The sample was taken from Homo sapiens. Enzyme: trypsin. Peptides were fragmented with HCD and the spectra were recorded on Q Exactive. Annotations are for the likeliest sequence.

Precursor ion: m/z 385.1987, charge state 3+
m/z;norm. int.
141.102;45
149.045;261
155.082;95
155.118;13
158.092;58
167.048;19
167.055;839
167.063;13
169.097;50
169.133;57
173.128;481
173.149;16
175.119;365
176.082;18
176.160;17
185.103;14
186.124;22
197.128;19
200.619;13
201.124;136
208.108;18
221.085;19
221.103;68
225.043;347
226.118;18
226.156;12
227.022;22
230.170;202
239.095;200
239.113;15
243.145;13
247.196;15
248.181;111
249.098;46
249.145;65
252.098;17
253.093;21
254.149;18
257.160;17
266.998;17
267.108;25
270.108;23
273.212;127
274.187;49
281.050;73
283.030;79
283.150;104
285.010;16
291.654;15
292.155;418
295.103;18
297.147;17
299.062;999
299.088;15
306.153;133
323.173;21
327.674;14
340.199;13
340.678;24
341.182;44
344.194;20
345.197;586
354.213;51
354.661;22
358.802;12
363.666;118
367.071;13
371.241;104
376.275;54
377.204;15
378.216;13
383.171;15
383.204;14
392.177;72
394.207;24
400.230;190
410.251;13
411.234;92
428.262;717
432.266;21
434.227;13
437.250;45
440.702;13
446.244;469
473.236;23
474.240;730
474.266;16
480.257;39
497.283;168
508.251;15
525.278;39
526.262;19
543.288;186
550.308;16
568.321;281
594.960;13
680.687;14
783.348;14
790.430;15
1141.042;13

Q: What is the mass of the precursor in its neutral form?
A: 1152.574 Da = 3 × (m/z − 1.00728).

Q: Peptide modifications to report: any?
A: Yes, report a TMT 6/10/11-plex tag on the N-terminus.

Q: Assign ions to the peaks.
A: 175.12 [y1 +R] | 274.19 [y2 +V] | 371.24 [y3 +P] | 186.12 [y3^2+] | 428.26 [y4 +G] | 543.29 [y5 +D] | 340.68 [y6^2+ +H] | 345.20 [b1 +[TMT6plex]-D] | 474.24 [b2 +E] | 306.15 [b3^2+ +H] | 363.67 [b4^2+ +D] | 783.35 [b5 +G] | 392.18 [b5^2+] | 440.70 [b6^2+ +P] | 158.09 [y1-NH3] | 257.16 [y2-NH3] | 354.21 [y3-NH3] | 410.25 [y4-H2O] | 411.23 [y4-NH3] | 525.28 [y5-H2O] | 526.26 [y5-NH3] | 297.15 [b3-H2O^2+] | 354.66 [b4-H2O^2+] | 383.17 [b5-H2O^2+] | 446.24 [a2] | 254.15 [internal-GPV] | 270.11 [internal-DGP] | 230.17 [whole tag]

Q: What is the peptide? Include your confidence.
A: [TMT6plex]-DEHDGPVR
Match probability: 0.99

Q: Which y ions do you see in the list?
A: y1, y2, y3, y4, y5 and y6.

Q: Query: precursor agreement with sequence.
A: Calculated m/z 385.1982 implies an error of +1.4 ppm.

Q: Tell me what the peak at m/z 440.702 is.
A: What appears at m/z 440.702 is b6^2+, namely the first 6 residues (DEHDGP), charge 2+.